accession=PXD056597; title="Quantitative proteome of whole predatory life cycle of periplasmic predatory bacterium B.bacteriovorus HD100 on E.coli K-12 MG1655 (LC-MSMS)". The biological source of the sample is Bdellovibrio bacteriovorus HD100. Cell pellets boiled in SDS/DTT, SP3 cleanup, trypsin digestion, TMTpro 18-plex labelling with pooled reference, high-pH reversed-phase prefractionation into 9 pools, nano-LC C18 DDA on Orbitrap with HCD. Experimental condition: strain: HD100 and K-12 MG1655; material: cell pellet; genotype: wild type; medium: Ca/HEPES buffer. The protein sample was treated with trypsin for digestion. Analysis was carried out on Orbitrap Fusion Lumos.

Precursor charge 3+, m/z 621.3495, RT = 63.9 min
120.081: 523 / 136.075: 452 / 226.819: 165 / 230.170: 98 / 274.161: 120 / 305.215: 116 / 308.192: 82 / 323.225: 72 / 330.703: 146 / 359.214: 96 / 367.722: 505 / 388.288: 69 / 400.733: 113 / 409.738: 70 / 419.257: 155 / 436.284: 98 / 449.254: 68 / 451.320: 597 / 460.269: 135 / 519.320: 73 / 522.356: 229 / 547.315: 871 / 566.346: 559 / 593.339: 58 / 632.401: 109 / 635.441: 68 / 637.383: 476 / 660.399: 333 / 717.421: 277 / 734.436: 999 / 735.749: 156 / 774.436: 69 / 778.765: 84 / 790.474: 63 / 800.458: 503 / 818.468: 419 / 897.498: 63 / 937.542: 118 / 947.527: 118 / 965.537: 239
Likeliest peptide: (+304.21)-NQIGTFYPADK(+304.21) [0.99]
Formula: C73[13C]14H134N16[15N]4O24 | From protein: 3-dehydroquinate synthetase (aroB, Q6MHP3) | Residues: 136-146 | Neutral mass: 1861.027 Da | Order taken from the database: none
What each peak is: {"120.08": "imm F", "136.08": "imm Y", "305.22": "intact tag", "367.72": "y4++", "419.26": "b1", "449.25": "y5++", "451.32": "y1", "519.32": "a2", "547.32": "b2", "566.35": "y2", "632.40": "a3", "637.38": "y3", "660.40": "b3", "717.42": "b4", "734.44": "y4", "790.47": "a5", "800.46": "b5-H2O", "818.47": "b5", "897.50": "y5", "937.54": "a6", "947.53": "b6-H2O", "965.54": "b6"}